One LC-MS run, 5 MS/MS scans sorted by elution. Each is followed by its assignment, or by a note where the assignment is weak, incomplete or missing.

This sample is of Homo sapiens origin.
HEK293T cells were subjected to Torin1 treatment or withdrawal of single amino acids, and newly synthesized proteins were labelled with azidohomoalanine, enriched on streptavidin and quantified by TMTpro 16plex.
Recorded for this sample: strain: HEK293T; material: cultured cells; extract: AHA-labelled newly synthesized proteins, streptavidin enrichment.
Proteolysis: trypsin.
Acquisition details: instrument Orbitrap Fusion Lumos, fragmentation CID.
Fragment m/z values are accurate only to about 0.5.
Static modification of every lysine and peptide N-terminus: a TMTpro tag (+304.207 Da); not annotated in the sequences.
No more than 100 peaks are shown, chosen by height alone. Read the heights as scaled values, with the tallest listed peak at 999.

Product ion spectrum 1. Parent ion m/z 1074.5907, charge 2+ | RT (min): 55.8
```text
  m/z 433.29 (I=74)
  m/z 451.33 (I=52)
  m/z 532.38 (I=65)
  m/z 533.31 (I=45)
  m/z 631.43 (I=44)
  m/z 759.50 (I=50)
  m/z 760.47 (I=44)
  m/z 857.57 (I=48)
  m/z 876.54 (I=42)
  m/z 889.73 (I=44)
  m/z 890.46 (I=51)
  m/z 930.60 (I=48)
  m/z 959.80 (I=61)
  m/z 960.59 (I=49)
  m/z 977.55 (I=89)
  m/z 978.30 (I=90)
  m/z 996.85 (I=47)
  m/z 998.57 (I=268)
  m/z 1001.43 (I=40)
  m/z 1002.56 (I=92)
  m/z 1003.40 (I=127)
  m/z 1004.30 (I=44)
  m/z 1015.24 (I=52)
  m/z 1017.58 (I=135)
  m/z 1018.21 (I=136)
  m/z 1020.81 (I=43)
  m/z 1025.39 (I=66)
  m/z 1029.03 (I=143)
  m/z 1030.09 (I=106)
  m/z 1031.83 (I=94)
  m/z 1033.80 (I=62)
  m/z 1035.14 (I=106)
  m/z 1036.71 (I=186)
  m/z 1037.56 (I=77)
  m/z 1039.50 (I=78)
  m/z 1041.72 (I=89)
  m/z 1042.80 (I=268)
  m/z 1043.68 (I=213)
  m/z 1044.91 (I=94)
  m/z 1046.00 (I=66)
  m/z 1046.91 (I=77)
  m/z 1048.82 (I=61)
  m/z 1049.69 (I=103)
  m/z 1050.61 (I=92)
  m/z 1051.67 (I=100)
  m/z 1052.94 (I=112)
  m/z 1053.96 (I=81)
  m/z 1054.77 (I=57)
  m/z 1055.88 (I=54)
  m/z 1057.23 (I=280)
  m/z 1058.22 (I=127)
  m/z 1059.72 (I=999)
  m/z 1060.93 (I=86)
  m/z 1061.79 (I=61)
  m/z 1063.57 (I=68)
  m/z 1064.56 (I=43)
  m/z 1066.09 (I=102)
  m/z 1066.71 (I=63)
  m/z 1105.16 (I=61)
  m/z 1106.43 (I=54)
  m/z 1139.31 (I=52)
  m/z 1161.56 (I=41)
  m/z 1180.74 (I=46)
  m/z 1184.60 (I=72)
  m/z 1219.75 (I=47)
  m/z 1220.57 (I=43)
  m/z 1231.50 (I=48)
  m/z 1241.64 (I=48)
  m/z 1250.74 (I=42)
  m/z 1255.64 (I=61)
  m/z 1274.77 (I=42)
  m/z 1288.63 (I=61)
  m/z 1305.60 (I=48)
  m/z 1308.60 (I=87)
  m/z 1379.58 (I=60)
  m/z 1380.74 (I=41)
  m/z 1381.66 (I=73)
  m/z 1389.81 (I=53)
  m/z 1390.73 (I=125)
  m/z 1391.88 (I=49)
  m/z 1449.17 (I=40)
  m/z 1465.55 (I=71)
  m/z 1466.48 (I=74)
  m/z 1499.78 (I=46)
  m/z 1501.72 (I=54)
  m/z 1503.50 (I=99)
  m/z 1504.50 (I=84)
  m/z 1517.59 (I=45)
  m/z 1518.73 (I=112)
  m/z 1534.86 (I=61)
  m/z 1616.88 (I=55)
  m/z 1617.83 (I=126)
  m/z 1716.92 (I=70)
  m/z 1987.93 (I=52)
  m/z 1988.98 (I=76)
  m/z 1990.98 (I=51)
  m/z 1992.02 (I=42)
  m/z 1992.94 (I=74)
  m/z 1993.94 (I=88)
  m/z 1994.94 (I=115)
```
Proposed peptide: QVVQGLLSETYLEAHR isolated at M+1 (25%) or QVVQ(+0.98)GLLSETYLEAHR (15%) or another sequence or form (60%)
Annotation, assuming the first: [(1042.80, "b7"), (1043.68, "b7 M+1"), (1018.21, "y8"), (1617.83, "b12-H2O"), (433.29, "b1"), (532.38, "b2"), (759.50, "b4"), (1241.64, "b9-NH3"), (1499.78, "y13-NH3"), (631.43, "b3"), (1001.43, "y8-NH3")]

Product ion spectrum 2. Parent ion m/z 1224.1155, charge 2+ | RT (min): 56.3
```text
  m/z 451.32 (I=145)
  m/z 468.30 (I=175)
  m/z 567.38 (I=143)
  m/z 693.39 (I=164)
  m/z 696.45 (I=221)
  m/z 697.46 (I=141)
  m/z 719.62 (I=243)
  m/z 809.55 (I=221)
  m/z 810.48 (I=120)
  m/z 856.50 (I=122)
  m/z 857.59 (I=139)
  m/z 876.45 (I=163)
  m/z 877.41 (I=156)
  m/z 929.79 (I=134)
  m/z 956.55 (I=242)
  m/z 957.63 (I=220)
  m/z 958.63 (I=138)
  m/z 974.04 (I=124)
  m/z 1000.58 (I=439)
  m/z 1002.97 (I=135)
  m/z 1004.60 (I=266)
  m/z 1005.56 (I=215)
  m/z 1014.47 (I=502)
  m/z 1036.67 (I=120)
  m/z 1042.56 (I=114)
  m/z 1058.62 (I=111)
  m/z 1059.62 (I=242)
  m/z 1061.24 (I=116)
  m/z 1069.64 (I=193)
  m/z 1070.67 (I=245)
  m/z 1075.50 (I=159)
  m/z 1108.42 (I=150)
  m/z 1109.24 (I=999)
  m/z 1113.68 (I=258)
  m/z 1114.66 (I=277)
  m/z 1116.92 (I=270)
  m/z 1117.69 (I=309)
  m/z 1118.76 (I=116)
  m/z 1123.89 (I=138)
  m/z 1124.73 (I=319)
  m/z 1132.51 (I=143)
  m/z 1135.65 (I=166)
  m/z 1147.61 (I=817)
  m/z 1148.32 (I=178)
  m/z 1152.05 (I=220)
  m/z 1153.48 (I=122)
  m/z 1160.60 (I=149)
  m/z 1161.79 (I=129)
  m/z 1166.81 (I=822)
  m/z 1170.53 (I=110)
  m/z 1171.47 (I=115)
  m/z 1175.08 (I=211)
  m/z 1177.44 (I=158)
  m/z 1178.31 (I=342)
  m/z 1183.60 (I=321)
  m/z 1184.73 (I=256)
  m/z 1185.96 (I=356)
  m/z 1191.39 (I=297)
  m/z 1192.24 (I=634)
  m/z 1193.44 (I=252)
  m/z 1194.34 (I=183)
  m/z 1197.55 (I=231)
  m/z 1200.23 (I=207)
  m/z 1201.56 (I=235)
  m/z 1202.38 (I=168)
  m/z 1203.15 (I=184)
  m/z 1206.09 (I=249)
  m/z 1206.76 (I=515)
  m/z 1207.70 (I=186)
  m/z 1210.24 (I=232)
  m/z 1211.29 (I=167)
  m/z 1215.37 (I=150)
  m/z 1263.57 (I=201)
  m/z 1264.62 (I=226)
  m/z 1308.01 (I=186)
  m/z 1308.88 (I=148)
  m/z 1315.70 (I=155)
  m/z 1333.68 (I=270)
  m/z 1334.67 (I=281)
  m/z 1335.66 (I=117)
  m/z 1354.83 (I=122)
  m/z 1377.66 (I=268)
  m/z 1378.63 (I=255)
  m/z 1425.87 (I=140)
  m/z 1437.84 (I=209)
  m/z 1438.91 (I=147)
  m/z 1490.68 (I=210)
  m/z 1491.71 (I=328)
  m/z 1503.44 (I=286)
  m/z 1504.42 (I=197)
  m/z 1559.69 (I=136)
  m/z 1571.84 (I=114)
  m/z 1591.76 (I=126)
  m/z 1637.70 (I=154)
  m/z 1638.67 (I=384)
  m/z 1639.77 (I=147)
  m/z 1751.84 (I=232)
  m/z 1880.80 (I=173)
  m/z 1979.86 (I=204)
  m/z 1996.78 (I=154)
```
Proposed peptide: YVELFLN(+0.98)STAGASGGAYEHR (60%) or another sequence or form (40%)
Annotation: [(1166.81, "b7-H2O"), (1638.67, "y16"), (1491.71, "y15"), (1004.60, "y10"), (956.55, "b5"), (1751.84, "y17"), (809.55, "b4"), (696.45, "b3"), (1005.56, "y10 M+1"), (1979.86, "y19"), (1263.57, "y13"), (1069.64, "b6"), (468.30, "b1"), (1880.80, "y18"), (876.45, "y8"), (1075.50, "y11"), (1215.37, "precursor-H2O 2+"), (1639.77, "y16 M+1"), (567.38, "b2"), (1425.87, "b10-H2O"), (1354.83, "b9-H2O"), (810.48, "b4 M+1"), (1571.84, "b12")]

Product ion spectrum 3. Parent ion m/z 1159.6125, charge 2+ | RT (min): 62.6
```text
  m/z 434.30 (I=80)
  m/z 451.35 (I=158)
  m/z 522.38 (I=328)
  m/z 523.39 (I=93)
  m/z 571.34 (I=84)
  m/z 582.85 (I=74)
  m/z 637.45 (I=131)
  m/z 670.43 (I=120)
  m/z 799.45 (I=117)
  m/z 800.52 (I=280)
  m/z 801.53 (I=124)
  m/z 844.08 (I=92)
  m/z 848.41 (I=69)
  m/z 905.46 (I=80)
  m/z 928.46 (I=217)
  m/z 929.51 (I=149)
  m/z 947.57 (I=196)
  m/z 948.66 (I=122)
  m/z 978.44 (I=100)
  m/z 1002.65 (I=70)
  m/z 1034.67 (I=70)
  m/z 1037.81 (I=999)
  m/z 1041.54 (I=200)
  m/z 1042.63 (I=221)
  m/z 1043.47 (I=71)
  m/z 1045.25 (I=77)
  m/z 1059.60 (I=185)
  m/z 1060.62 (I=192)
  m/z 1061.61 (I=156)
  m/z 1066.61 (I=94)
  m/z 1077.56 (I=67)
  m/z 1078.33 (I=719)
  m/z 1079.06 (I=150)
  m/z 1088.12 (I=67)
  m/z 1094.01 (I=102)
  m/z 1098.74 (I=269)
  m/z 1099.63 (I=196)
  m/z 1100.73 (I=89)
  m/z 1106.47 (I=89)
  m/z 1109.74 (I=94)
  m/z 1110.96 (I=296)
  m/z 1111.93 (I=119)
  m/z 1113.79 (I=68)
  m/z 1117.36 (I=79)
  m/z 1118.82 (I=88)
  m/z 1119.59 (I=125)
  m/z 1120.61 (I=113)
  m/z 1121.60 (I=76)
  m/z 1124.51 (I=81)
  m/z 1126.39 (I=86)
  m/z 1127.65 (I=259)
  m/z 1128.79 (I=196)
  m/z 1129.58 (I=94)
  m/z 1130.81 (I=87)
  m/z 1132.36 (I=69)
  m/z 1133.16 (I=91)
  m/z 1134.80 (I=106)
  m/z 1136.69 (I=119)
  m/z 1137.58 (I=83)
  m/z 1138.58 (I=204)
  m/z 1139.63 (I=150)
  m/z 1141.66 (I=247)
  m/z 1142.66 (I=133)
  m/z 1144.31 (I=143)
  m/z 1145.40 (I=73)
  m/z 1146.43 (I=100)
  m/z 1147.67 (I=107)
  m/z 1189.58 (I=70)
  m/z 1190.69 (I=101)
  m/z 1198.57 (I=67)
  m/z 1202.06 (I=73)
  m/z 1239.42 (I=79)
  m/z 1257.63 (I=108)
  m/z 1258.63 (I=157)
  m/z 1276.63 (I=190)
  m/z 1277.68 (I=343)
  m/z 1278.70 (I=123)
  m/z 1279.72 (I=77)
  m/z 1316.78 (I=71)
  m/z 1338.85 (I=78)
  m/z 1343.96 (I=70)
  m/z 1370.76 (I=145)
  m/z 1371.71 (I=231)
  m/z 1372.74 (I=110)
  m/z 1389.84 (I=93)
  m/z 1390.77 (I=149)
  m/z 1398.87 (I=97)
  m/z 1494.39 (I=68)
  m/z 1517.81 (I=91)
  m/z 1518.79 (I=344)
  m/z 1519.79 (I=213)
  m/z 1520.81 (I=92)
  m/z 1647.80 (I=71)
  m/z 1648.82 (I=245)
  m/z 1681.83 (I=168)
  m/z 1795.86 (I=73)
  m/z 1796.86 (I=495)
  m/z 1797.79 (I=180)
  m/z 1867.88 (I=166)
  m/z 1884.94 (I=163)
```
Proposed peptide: EHVEEISELFYDAK isolated at M+1 (99%)
Formula: C93[13C]14H163N19[15N]4O33; Share of listed intensity explained: 28%; From protein: RuvB-like 1 (RUVBL1, Q9Y265)
Annotation: [(1518.79, "y10"), (522.38, "y2"), (800.52, "y4"), (1042.63, "y6-H2O"), (928.46, "b5"), (1519.79, "y10 M+1"), (1041.54, "b6"), (947.57, "y5"), (1060.62, "y6"), (1276.63, "y8"), (451.35, "y1"), (1061.61, "y6 M+1"), (1370.76, "b9"), (637.45, "y3"), (801.53, "y4 M+1"), (948.66, "y5 M+1"), (670.43, "b3"), (799.45, "b4"), (1257.63, "b8"), (1389.84, "y9"), (523.39, "y2 M+1"), (1517.81, "b10"), (571.34, "b2"), (1795.86, "b12"), (1043.47, "y6-H2O M+1"), (1647.80, "y11"), (1189.58, "y7")]

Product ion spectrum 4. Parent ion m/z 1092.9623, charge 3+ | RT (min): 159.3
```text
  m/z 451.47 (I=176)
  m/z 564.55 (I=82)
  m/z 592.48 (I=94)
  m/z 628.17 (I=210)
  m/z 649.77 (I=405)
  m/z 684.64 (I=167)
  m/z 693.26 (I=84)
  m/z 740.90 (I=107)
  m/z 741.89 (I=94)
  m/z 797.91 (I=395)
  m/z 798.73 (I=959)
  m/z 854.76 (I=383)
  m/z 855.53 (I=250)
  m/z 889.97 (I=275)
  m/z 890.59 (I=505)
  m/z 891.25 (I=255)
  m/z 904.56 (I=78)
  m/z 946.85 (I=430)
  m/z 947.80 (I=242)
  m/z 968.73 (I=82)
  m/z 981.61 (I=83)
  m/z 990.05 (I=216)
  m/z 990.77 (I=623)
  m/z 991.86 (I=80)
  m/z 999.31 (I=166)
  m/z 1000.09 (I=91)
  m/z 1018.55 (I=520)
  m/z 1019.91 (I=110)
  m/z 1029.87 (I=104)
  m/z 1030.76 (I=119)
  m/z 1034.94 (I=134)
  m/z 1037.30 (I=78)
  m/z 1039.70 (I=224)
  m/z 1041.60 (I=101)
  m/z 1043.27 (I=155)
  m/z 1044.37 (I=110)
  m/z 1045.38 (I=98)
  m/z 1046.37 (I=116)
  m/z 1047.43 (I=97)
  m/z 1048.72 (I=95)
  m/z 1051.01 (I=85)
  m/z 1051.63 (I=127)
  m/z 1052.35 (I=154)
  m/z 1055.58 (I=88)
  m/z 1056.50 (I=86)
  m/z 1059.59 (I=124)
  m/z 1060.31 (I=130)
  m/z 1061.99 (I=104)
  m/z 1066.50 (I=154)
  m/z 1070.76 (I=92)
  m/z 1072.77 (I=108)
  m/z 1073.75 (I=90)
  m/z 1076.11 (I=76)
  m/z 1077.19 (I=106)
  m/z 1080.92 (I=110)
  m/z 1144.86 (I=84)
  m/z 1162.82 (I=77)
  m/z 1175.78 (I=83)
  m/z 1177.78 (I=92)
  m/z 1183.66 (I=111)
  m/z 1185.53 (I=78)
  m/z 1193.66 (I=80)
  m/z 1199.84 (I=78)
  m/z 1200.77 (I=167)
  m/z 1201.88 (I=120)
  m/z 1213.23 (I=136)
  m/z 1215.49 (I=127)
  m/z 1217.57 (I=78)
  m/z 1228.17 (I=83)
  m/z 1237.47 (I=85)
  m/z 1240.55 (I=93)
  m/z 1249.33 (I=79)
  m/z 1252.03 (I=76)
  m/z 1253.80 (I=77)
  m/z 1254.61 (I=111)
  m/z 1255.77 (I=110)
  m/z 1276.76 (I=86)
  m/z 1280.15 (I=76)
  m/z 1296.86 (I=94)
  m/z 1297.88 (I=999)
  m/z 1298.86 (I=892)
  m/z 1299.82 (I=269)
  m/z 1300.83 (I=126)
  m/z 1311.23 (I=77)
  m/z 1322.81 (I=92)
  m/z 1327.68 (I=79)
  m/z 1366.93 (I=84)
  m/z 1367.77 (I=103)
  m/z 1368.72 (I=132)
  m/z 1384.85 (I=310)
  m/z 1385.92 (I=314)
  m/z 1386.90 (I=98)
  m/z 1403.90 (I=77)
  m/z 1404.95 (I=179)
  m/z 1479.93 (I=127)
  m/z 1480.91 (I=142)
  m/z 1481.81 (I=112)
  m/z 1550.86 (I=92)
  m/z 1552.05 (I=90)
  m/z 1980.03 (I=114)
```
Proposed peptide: GFGGAMTDAAALNILALSPPAQNLLLK isolated at M+1 (80%) or another sequence or form (20%)
Annotation: [(1297.88, "y9"), (1298.86, "y9 M+1"), (946.85, "b17 2+"), (649.77, "y9 2+"), (797.91, "b14 2+"), (854.76, "b15 2+"), (1385.92, "y10 M+1"), (1384.85, "y10"), (889.97, "b16 2+"), (990.05, "b18 2+"), (451.47, "y1"), (1200.77, "y8"), (1480.91, "y11-NH3"), (1479.93, "y11-H2O"), (1201.88, "y8 M+1"), (1183.66, "b10"), (1254.61, "b11"), (1255.77, "b11 M+1"), (1367.77, "b12"), (1041.60, "b8"), (1177.78, "b22-H2O 2+"), (1366.93, "y10-H2O"), (1175.78, "y20 2+"), (564.55, "y2"), (1327.68, "y23 2+"), (904.56, "y5")]

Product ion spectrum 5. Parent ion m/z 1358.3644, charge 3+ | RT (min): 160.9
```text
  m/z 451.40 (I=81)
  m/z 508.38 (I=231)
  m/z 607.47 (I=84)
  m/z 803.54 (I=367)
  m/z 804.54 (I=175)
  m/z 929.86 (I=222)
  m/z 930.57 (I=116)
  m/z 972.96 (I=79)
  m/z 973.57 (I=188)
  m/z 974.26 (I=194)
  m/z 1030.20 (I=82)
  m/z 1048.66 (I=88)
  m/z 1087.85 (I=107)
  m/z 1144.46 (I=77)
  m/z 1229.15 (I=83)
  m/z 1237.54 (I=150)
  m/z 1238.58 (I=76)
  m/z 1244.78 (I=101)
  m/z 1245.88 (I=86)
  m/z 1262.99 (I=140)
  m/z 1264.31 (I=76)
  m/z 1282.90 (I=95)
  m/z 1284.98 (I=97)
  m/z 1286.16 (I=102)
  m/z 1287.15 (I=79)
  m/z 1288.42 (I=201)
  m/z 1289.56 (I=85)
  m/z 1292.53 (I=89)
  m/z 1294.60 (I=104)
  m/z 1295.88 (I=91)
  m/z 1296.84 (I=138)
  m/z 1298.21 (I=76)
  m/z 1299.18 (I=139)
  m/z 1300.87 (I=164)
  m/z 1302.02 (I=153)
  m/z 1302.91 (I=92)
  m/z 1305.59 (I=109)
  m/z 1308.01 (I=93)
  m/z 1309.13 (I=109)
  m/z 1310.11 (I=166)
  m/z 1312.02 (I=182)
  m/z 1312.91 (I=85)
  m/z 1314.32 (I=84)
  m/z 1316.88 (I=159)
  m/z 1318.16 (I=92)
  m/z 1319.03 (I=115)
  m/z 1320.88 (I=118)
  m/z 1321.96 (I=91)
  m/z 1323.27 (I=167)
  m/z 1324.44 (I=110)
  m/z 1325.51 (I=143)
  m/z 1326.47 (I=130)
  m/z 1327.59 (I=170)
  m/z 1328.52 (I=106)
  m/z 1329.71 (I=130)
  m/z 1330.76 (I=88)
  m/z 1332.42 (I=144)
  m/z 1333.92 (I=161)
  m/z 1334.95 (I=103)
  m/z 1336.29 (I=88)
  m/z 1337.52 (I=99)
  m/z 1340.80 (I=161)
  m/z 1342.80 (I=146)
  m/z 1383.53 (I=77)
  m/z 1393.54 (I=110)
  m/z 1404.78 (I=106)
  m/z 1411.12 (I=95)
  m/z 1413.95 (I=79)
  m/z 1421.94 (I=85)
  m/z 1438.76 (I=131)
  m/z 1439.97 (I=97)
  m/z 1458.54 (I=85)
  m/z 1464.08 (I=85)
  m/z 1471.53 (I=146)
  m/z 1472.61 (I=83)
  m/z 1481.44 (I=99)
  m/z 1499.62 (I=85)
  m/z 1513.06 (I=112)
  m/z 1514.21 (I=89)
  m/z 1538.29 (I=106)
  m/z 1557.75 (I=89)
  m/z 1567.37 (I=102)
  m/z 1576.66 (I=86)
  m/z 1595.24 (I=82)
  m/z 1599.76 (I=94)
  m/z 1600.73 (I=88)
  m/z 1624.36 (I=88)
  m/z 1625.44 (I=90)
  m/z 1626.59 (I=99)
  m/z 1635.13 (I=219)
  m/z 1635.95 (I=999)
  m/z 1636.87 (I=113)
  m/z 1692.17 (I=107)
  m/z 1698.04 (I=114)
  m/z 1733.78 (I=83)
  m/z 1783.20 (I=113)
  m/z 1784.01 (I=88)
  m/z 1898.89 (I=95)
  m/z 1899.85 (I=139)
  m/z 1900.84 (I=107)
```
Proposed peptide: EAANLPPEDDDQWLDLSPDQLDQLLQEAVGK isolated at M+2 (55%) or EAANLPPEDDDQWLDLSPDQ(+0.98)LDQLLQEAVGK isolated at M+1 (20%) or EAAN(+0.98)LPPEDDDQWLDLSPDQLDQLLQEAVGK isolated at M+1 (10%) or EAANLPPEDDDQ(+0.98)WLDLSPDQLDQLLQEAVGK isolated at M+1 (5%) or another sequence or form (10%)
From protein: Protein ecdysoneless homolog (ECD, O95905)
Annotation, assuming the first: [(803.54, "b5"), (508.38, "y2"), (1635.13, "y26 2+"), (804.54, "b5 M+1"), (1300.87, "y20 2+"), (1471.53, "b11"), (1404.78, "y10"), (1898.89, "b14"), (1599.76, "b12"), (1048.66, "y7"), (1600.73, "b12 M+1"), (607.47, "y3"), (1472.61, "b11 M+1"), (451.40, "y1"), (972.96, "y15 2+")]